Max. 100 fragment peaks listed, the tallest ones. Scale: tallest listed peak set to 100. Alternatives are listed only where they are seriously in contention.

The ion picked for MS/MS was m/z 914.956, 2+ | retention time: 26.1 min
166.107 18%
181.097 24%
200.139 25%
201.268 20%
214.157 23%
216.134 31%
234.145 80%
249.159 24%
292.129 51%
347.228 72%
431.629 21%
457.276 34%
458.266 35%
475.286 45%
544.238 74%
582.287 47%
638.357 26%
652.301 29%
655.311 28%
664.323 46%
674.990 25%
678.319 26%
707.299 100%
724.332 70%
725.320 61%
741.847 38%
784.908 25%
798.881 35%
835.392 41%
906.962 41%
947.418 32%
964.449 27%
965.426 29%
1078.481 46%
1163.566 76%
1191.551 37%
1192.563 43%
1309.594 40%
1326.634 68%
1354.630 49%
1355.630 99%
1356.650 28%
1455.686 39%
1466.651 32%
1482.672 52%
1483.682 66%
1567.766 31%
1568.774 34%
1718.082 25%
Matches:
1. REEEYKENLYQLSK, very high
Elemental formula: C80H125N21O28 | Monoisotopic mass: 1827.9003 Da | Share of listed intensity explained: 52% | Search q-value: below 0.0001 | Measured neutral mass: 1827.897 Da | Residues whose order the peaks leave open: R1-E4, S13-K14
Fragment ions: y2 234.145, y3 347.228, y4 475.286, y5 638.357, b4 544.238, b5 707.299, b6 835.392, b7 964.449, b8 1078.481, b9 1191.551, b10 1354.630, b11 1482.672, b11^2 741.847, y2-H2O 216.134, y4-H2O 457.276, y4-NH3 458.266, b7-NH3 947.418, a9 1163.566, a10 1326.634, b9 isotope 1192.563, b11 isotope 1483.682

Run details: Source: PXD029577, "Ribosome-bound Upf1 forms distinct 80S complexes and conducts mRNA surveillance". The sample analysed here came from Saccharomyces cerevisiae. The enzyme used for digestion was trypsin.